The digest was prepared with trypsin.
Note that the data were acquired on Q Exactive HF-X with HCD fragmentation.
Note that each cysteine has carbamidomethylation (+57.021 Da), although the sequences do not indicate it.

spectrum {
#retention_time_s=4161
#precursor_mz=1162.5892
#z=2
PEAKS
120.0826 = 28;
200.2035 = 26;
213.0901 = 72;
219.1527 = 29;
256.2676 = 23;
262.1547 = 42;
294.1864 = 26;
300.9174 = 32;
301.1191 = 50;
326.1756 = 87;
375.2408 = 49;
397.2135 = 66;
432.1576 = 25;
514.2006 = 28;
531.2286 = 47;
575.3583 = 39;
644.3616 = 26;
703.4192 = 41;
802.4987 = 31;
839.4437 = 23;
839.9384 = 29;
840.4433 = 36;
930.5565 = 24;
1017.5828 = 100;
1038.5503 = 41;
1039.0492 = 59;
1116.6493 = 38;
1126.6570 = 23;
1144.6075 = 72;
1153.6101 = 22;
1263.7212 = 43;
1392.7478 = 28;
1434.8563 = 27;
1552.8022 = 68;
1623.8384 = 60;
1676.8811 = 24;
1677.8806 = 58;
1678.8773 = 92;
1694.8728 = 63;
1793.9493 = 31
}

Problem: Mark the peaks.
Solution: y2 (262.1547); y3 (375.2408); y5 (575.3583); y6 (703.4192); y7 (802.4987); y8 (930.5565); y9 (1017.5828); y10 (1116.6493); y11 (1263.7212); y13 (1552.8022); y14 (1623.8384); y15 (1694.8728); y16 (1793.9493); b3 (301.1191); b4 (432.1576); b5 (531.2286); y15-18 (1676.8811); b5-17 (514.2006); F immonium (120.0826)

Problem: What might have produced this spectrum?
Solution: ANDMVVAACEFVSQVQSIISR
Confidence in the match: 99%

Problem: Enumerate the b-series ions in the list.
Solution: b3, b4 and b5.

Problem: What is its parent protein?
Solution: N-acetyldiaminopimelate deacetylase (CNY62_08965, A0A1D2LED5, Brochothrix thermosphacta), residues 195 to 215 (not unique: other genes encoding it, 1).